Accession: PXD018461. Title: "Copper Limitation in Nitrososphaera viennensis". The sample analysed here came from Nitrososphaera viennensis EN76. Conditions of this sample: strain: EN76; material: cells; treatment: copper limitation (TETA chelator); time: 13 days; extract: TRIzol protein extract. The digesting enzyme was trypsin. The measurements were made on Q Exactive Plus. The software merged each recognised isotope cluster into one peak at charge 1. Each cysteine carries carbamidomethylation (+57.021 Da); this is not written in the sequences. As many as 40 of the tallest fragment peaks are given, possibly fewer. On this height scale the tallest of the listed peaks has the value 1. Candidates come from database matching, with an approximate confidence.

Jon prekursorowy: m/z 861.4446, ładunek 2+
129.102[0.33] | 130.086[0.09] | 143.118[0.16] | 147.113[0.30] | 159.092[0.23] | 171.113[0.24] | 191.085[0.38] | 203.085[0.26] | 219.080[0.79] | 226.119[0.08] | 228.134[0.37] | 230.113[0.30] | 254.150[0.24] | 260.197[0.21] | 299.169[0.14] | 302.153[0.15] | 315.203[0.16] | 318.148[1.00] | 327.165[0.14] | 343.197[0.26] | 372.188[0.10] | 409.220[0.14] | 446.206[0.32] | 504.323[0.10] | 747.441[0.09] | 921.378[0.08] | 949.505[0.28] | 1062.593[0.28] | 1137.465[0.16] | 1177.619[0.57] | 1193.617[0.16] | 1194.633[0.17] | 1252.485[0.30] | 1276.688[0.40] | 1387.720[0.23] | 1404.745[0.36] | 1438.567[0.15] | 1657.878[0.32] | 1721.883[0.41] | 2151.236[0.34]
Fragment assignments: 129.10 is y1-H2O | 130.09 is y1-NH3 | 143.12 is int AV-CO | 147.11 is y1 | 171.11 is int AV | 191.09 is a2 | 219.08 is b2 | 228.13 is int VQ | 254.15 is b3-CH4SO | 260.20 is y2 | 299.17 is int AVQ | 318.15 is b3 | 446.21 is b4 | 504.32 is y4 | 747.44 is y6 | 949.51 is y8 | 1062.59 is y9 | 1177.62 is y10 | 1276.69 is y11 | 1387.72 is y12-NH3 | 1404.75 is y12 | 1721.88 is precursor
Candidates:
1) M(ox)AVQVDISDKDMLLK [firm, 99%]
Mods: oxidation on M1
Elemental formula: C73H128N18O25S2
Precursor mass error: +0.4 ppm
Share of listed intensity explained: 68%
Protein: Archaeal thermosome (ths5, A0A060HJE7)
Location: 146-160
Species: Nitrososphaera viennensis
Residues the ladder does not order: M1-A2, S8-D9, K10-D11, M12-L13